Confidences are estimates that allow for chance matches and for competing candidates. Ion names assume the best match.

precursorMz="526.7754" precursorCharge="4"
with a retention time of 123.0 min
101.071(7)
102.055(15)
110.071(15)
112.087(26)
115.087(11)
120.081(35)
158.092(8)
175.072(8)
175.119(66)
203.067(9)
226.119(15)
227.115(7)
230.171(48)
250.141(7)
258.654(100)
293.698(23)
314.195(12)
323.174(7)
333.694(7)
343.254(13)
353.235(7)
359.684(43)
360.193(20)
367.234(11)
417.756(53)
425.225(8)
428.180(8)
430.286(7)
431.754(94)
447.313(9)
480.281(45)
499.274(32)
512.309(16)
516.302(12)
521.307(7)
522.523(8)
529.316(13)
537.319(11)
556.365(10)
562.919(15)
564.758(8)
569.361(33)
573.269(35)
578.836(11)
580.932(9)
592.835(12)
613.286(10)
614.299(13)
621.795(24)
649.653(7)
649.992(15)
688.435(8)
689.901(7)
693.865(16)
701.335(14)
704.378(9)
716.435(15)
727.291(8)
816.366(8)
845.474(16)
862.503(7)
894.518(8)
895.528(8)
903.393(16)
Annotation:
101.071 imm(Q)
102.055 imm(E)
112.087 imm(R-NH3)
120.081 imm(F)
158.092 y1-NH3
175.072 int(SD-CO)
175.119 y1
203.067 int(SD)
226.119 int(PQ)
230.171 tag ion
250.141 y4-NH3²⁺
258.654 y4²⁺
293.698 b3²⁺
314.195 y2-NH3
323.174 int(PPQ)
343.254 b1
359.684 y6²⁺
367.234 b4²⁺
428.180 int(PQSD)
430.286 b2
431.754 b5²⁺
480.281 b6²⁺
499.274 y4-NH3
516.302 y4
522.523 precursor-NH3⁴⁺
564.758 y10-NH3²⁺
569.361 b3-NH3
573.269 y10²⁺
592.835 b8²⁺
613.286 y11-NH3²⁺
614.299 y5-NH3
621.795 y11²⁺
693.865 b10²⁺
701.335 y6-NH3
716.435 b4-NH3
816.366 y7-NH3
845.474 b5-NH3
862.503 b5
903.393 y8-NH3
Leading candidate: (tmt)-LSRFEPPQSDSDGQRR, firm
Mods: a TMT 6/10/11-plex tag on the N-terminus
Calculated mass: 2103.0660 Da
Mass error: +3.1 ppm
Intensity explained: 75%
Cleavages seen: 10 of 15
Protein's organism: Mus musculus

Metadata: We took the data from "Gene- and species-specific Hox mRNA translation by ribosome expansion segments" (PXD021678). This one is from Mus musculus. Recorded for this sample: strain: C3H/10T1/2; material: cell lysate; extract: 4xS1m aptamer RNA pulldown, RNase A eluate. Cleaved with trypsin. The instrument in this experiment was LTQ Orbitrap Elite; ions were fragmented by HCD.